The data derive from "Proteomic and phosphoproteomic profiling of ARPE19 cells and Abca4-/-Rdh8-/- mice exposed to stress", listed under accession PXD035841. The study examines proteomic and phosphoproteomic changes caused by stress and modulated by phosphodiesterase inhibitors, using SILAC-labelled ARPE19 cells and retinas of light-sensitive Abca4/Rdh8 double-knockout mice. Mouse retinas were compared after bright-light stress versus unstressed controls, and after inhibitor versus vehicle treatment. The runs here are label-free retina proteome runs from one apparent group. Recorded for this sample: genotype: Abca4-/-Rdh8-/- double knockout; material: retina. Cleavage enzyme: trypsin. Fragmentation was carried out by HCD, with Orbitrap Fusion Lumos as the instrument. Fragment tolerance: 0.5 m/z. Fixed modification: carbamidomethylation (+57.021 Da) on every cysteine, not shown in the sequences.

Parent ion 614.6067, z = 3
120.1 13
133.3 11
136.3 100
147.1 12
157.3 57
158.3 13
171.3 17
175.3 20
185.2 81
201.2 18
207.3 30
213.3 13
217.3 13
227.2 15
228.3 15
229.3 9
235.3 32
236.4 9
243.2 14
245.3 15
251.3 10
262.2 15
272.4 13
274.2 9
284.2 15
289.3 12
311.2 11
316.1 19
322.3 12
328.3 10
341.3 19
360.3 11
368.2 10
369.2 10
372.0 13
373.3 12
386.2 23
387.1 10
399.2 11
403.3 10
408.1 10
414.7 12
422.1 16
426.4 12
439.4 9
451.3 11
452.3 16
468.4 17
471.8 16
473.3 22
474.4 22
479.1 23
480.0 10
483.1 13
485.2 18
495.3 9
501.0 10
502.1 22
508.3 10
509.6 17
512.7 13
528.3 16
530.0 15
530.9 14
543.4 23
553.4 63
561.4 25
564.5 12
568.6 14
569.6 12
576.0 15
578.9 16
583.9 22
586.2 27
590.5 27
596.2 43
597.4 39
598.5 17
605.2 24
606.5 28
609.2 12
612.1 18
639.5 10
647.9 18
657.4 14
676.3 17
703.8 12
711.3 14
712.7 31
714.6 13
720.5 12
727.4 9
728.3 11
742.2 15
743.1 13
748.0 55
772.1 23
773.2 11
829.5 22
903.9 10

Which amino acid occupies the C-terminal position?
It is arginine (R).

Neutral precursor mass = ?
Neutral mass = 3 × (m/z − 1.00728) = 1840.798 Da.

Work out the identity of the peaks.
175.3 y1 +R | 262.2 y2 +S | 399.2 y3 +H | 528.3 y4 +E | 657.4 y5 +E | 452.3 y7++ +MD | 590.5 y9++ +YI | 647.9 y10++ +D | 712.7 y11++ +E | 748.0 y12++ +A | 829.5 y13++ +Y | 553.4 y13+++ | 185.2 b2 +LA | 157.3 a2 | 136.3 Imm-Y

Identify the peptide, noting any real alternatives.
{"LAYAEDYIMDEEHSR": "secure, 99%"}

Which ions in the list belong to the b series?
b2.

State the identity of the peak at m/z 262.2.
m/z 262.2 represents y2, namely the last 2 residues (SR), charge 1+.

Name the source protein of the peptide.
Steroid hormone receptor ERR2 (Esrrb, Q61539, Mus musculus), residues 299 to 313.